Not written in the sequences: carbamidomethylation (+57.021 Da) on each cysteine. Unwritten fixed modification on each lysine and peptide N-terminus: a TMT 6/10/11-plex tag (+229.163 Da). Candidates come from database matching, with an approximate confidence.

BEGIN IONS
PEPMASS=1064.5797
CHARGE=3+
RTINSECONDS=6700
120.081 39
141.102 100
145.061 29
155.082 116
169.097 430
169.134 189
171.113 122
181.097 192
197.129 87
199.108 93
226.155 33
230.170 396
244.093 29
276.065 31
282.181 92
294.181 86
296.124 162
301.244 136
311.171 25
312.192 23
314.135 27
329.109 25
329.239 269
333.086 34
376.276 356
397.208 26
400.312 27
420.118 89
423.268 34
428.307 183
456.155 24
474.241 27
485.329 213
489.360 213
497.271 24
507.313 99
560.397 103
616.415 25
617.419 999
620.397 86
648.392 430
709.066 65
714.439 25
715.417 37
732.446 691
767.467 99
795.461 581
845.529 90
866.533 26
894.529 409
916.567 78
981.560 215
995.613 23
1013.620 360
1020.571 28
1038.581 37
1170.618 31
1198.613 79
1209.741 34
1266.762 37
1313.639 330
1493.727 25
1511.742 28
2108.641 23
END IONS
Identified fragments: imm F (120.08), int PA-CO (141.10), int SG (145.06), int GP (155.08), int PA (169.10), int PV-CO (169.13), int GI (171.11), int PT-H2O (181.10), int PV (197.13), int PT (199.11), tag ion (230.17), int N[+0.9840]GA (244.09), int CD (276.07), int PAI (282.18), int PVP (294.18), int DPT-H2O (296.12), a1 (301.24), int PTI (312.19), int DPT (314.14), b1 (329.24), int GCD (333.09), y1 (376.28), int PAIN[+0.9840] (397.21), a2 (400.31), int SGCD (420.12), y6++ (423.27), b2 (428.31), b3 (485.33), y2 (489.36), y8++ (507.31), y3 (560.40), y4 (617.42), a4 (620.40), b4 (648.39), y5-NH3 (715.42), y5 (732.45), a5 (767.47), b5 (795.46), y6 (845.53), a6 (866.53), b6 (894.53), y7 (916.57), b7 (981.56), y8 (1013.62), b8-H2O (1020.57), b8 (1038.58), a9 (1170.62), b9 (1198.61), y10 (1209.74), y11 (1266.76), b10 (1313.64), b12-H2O (1493.73), b12 (1511.74)
Best hit: VVGYFVSGCDPTIMGIGPVPAIN[+0.9840]GALK (confidence 0.99)
Chemical formula: C140[13C]8H237N31[15N]2O40S2
Calculated mass: 3190.7176 Da
Bonds covered: 21 of 26
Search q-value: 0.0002
From protein: 3-ketoacyl-CoA thiolase, mitochondrial (Acaa2, Q8BWT1)
Location: 279-305
Protein's organism: Mus musculus
Neutral mass: 3190.717 Da

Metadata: Organism(s): Mus musculus. Recorded for this sample: material: liver. Digestion protease: trypsin. Mass spectrometer used: Q Exactive HF.